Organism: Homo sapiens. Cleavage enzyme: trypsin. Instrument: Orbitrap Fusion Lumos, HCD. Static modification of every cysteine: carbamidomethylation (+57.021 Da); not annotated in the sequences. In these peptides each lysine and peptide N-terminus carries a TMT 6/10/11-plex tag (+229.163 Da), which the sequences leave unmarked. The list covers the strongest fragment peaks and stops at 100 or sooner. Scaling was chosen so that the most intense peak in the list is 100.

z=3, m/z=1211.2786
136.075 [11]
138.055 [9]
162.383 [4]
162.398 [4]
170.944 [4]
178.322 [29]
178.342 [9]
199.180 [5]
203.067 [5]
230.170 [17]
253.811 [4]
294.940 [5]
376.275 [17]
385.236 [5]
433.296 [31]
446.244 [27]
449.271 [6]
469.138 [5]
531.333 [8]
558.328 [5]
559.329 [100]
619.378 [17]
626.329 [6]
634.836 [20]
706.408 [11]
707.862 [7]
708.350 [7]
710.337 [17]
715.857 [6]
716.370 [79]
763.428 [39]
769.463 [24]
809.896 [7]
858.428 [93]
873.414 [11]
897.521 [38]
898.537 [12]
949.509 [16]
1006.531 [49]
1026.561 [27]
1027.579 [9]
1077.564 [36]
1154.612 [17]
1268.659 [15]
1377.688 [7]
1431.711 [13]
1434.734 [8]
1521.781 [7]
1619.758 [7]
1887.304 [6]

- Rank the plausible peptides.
  SEIPLQEQNYLAVDSPPSGGGWAGWGSWGK
Certainty: almost certain

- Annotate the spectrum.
  y1+ (376.275) | y2+ (433.296) | y3+ (619.378) | y4+ (706.408) | y5+ (763.428) | y6+ (949.509) | y7+ (1006.531) | y8+ (1077.564) | y11+ (1377.688) | y14++ (809.896) | y15++ (858.428) | b2+ (446.244) | b3+ (559.329) | b5+ (769.463) | b6+ (897.521) | b7+ (1026.561) | b8+ (1154.612) | b9+ (1268.659) | b10+ (1431.711) | a3+ (531.333) | int. DS (203.067) | Y immonium (136.075) | intact tag (230.170)

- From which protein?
  Protein NOXP20 (FAM114A1, Q8IWE2), residues 106 to 135.

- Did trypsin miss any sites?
  Count: 0.

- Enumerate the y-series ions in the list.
  y1, y2, y3, y4, y5, y6, y7, y8, y11, y14 and y15.